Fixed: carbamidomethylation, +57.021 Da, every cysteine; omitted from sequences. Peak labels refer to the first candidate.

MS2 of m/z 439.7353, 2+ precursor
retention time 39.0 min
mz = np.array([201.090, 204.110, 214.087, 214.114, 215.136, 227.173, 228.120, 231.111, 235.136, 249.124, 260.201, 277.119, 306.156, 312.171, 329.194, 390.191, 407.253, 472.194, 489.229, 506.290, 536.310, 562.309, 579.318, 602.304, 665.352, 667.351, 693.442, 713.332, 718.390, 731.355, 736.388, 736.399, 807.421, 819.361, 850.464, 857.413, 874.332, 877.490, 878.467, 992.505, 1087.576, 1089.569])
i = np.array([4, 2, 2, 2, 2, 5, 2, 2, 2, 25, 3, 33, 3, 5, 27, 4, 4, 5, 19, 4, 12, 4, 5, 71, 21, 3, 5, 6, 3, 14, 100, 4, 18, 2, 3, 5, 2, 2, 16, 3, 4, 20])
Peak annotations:
260.20,y2 +LK
536.31,y4 +EF
665.35,y5 +E
736.39,y6 +A
807.42,y7 +A
472.19,b5
718.39,y6-H2O
878.47,precursor
Peptide call: AAAEEFLK 0.99
Calculated monoisotopic mass: 877.4545 Da
Share of listed intensity explained: 37%
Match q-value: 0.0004
Observed mass: 877.456 Da

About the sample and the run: Source organism: Oncorhynchus mykiss. Sample conditions: material: posterior intestinal mucosa; treatment: mock exposure (sterile tryptic soya broth); time: 3 days post exposure; extract: FASP tryptic digest. Peptides were produced with trypsin as the protease. The mass spectrometer used for acquisition was TripleTOF 5600.